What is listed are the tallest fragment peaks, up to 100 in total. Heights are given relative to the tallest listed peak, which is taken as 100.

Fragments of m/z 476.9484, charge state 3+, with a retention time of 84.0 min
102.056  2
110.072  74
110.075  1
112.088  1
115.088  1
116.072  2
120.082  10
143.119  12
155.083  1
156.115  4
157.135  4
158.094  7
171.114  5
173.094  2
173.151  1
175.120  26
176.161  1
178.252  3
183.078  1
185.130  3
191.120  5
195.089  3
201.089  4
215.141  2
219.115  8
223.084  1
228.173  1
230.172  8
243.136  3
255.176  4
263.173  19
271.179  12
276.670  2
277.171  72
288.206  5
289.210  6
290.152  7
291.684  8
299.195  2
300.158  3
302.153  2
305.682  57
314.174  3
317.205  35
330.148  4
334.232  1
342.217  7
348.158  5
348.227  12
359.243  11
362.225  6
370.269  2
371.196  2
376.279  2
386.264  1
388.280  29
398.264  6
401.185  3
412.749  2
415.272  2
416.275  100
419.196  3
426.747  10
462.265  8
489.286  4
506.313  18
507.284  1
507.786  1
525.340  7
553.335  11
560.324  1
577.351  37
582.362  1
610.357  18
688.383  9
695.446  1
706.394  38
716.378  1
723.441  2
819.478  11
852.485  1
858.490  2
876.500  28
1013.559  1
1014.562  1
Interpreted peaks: 175.120 (y1+ +R), 288.206 (y2+ +L), 359.243 (y3+ +A), 506.313 (y4+ +F), 577.351 (y5+ +A), 706.394 (y6+ +E), 819.478 (y7+ +L), 876.500 (y8+ +G), 1013.559 (y9+ +H), 507.284 (y9++), 317.205 (b1+ +[TMT6plex]-S), 416.275 (b2+ +V), 553.335 (b3+ +H), 277.171 (b3++), 610.357 (b4+ +G), 305.682 (b4++), 723.441 (b5+ +L), 362.225 (b5++), 852.485 (b6+ +E), 426.747 (b6++), 462.265 (b7++ +A), 158.094 (y1-NH3+), 271.179 (y2-NH3+), 342.217 (y3-NH3+), 489.286 (y4-NH3+), 560.324 (y5-NH3+), 688.383 (y6-H2O+), 858.490 (y8-H2O+), 398.264 (b2-H2O+), 289.210 (a1+), 388.280 (a2+), 525.340 (a3+), 582.362 (a4+), 695.446 (a5+), 143.119 (GL-CO internal), 157.135 (AL-CO internal), 171.114 (GL internal), 173.094 (EA-CO internal), 183.078 (EA-H2O internal), 185.130 (AL internal), 191.120 (AF-CO internal), 195.089 (HG internal), 201.089 (EA internal), 215.141 (LE-CO internal), 219.115 (AF internal), 243.136 (LE internal), 290.152 (AFA internal), 300.158 (GLE internal), 314.174 (LEA internal), 330.148 (EAF-H2O internal), 348.158 (EAF internal), 371.196 (GLEA internal), 419.196 (EAFA internal), 102.056 (imm. E), 110.072 (imm. H), 112.088 (imm. R-NH3), 120.082 (imm. F), 230.172 (intact tag), 507.786 (y9++ 13C), 1014.562 (y9+ 13C)
Assignment: [TMT6plex]-SVHGLEAFALR
Estimated confidence: confident
Mods: a TMT 6/10/11-plex tag on the N-terminus | Elemental formula: C62[13C]4H106N17[15N]O17 | Cleavages seen: 10 of 10 | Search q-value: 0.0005 | Organism: Desulfitobacterium hafniense | Observed mass: 1427.823 Da | Order taken from the database: none

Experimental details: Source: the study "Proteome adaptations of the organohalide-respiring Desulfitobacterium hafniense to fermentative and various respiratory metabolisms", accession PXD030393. The sample was taken from Desulfitobacterium hafniense DCB-2. Conditions of this sample: strain: DCB-2; material: cells; extract: OFF-Gel peptide fraction; fraction: 09. Enzymatic digestion was performed using trypsin. Instrument: Orbitrap Fusion Lumos; fragmentation: HCD.